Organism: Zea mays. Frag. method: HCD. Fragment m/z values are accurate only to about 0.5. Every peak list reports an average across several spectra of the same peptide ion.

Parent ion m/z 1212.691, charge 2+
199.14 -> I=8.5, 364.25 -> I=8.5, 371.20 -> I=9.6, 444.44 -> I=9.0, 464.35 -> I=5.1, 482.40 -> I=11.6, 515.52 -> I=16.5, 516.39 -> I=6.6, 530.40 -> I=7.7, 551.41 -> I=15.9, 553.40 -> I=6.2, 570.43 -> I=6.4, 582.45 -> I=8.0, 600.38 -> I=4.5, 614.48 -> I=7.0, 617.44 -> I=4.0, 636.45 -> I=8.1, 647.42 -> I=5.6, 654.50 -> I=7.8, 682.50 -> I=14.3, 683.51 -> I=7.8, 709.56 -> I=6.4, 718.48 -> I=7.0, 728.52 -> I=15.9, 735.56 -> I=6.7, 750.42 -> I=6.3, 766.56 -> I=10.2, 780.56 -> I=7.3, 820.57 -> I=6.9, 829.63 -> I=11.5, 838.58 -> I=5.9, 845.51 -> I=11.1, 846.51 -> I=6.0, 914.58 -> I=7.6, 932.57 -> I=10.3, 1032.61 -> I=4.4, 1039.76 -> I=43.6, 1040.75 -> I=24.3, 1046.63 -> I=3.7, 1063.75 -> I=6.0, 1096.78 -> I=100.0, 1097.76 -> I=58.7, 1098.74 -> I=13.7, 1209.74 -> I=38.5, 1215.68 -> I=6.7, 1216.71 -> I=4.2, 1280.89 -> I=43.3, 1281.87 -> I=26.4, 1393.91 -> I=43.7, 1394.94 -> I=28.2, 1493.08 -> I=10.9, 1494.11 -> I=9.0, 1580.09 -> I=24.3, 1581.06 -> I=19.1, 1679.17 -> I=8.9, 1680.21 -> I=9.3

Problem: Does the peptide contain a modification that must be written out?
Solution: The answer is no.

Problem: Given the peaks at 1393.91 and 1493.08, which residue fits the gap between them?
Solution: Observed difference: 99.17. Matching residue: valine (V). Residue mass: 99.07.

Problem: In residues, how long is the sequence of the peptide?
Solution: Residues: 24.

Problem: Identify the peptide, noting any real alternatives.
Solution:
#1 VSEFPGEVSVLALGPLTNVALAIK (confidence 99%)

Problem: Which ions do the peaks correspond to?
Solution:
y4: 444.44
y5: 515.52
y6: 614.48
y8: 829.63
y10: 1039.76
y11: 1096.78
y12: 1209.74
y13: 1280.89
y14: 1393.91
y15: 1493.08
y16: 1580.09
y17: 1679.17
b6: 617.44
b8: 845.51
b9: 932.57
b12: 1215.68
b6-17: 600.38
b9-18: 914.58
a7: 718.48
y7 or b7-18: 728.52
y5 isotope: 516.39
b8 isotope: 846.51
y10 isotope: 1040.75
y11 isotope: 1097.76
b12 isotope: 1216.71
y13 isotope: 1281.87
y14 isotope: 1394.94
y15 isotope: 1494.11
y16 isotope: 1581.06
y17 isotope: 1680.21

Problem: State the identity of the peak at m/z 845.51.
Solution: What appears at m/z 845.51 is b8, namely the first 8 residues (VSEFPGEV), charge 1+.

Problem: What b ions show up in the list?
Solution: b6, b8, b9 and b12.

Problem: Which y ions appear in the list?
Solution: y4, y5, y6, y8, y10, y11, y12, y13, y14, y15, y16 and y17.